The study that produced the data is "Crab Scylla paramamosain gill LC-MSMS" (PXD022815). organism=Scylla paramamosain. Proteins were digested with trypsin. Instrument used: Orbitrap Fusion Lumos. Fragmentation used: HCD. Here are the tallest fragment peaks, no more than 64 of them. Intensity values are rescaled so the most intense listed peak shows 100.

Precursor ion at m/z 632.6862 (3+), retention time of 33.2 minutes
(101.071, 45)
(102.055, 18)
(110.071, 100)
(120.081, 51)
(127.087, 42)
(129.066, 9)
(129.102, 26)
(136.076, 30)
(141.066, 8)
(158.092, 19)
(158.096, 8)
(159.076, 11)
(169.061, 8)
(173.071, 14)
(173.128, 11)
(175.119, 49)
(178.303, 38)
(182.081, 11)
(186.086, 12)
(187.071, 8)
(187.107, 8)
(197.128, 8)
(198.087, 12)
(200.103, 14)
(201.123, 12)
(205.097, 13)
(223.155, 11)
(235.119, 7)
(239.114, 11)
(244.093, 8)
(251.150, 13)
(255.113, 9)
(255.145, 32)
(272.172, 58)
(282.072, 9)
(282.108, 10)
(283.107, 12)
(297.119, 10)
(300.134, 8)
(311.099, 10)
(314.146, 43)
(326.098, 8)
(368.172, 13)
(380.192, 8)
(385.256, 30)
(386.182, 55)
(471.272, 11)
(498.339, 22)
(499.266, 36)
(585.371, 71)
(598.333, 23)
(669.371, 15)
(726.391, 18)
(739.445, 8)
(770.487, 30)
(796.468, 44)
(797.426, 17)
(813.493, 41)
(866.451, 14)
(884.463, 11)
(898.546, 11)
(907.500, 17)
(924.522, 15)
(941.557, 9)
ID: FTHIVAGASAQGK[Carbamyl]SLLPR
Estimated probability: 0.90
Lower-ranked matches: none
Mass error: -0.5 ppm | Source protein: Electron transfer flavoprotein alpha/beta-subunit N-terminal domain-containing protein (O3P69_000669, A0AAW0UT87) | Position in protein: 105-122 | Protein's organism: Scylla paramamosain
Fragment ions:
m/z 175.12: y1
m/z 272.17: y2
m/z 385.26: y3
m/z 498.34: y4
m/z 585.37: y5
m/z 813.49: y7
m/z 941.56: y8
m/z 386.18: b3
m/z 499.27: b4
m/z 598.33: b5
m/z 669.37: b6
m/z 726.39: b7
m/z 797.43: b8
m/z 884.46: b9
m/z 158.09: y1-17
m/z 255.15: y2-17
m/z 739.45: y6-17
m/z 796.47: y7-17
m/z 924.52: y8-17
m/z 368.17: b3-18
m/z 866.45: b9-18
m/z 471.27: a4
m/z 129.07: internal AG
m/z 141.07: internal AS-18
m/z 159.08: internal AS
m/z 173.13: internal SL-28
m/z 186.09: internal QG
m/z 200.10: internal AQ
m/z 201.12: internal SL
m/z 223.16: internal HI-28
m/z 239.11: internal TH
m/z 251.15: internal HI
m/z 101.07: imm Q
m/z 110.07: imm H
m/z 120.08: imm F